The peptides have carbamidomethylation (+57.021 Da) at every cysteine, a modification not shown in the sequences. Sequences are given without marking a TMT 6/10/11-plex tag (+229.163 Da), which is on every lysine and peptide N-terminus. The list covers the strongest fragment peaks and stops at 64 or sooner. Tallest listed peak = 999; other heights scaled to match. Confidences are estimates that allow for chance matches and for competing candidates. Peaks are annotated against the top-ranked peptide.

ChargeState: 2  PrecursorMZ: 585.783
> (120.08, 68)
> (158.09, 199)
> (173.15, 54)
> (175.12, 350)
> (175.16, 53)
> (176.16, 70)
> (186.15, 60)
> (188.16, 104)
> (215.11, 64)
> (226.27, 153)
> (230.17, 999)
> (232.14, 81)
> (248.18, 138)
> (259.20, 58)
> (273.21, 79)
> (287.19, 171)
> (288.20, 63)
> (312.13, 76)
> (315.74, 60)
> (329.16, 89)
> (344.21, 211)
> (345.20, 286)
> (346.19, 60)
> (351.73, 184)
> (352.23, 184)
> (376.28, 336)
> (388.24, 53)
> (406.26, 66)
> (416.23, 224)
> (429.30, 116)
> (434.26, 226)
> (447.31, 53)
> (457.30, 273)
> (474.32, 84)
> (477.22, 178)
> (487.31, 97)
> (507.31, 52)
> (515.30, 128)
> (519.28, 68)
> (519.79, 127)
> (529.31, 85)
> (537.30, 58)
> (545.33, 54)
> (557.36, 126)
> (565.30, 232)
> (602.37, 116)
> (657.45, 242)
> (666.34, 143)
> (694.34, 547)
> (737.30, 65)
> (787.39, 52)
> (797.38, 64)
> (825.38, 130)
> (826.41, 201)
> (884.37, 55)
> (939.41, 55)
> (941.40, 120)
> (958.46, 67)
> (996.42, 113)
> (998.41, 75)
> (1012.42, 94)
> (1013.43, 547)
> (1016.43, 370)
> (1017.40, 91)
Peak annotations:
  175.12 y1 +R
  232.14 y2 +G
  346.19 y3 +N
  477.22 y4 +M
  737.30 y6 +ME
  884.37 y7 +F
  287.19 b1 +G
  434.26 b2 +F
  565.30 b3 +M
  694.34 b4 +E
  825.38 b5 +M
  939.41 b6 +N
  158.09 y1-NH3
  215.11 y2-NH3
  329.16 y3-NH3
  259.20 a1
  406.26 a2
  537.30 a3
  666.34 a4
  797.38 a5
  120.08 imm(F)
  230.17 intact tag
Peptide: GFMEMNGR (0.99)
Mods: only the fixed ones | Chemical formula: C46[13C]4H80N13[15N]O14S2 | Calculated monoisotopic mass: 1169.5524 Da | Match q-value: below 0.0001 | From protein: Lipid droplet-regulating VLDL assembly factor AUP1 (AUP1, Q9Y679) | Protein's organism: Homo sapiens | Observed mass: 1169.551 Da | Order taken from the database: none

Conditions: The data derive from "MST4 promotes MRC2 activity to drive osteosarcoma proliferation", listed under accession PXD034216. The origin of the sample is Homo sapiens. Recorded for this sample: strain: SaOS-2; material: osteosarcoma cells; tmt mix: MST4 overexpression and empty vector control, three replicates each. Enzyme used for proteolysis: trypsin. Mass spectrometer Orbitrap Fusion, fragmentation HCD.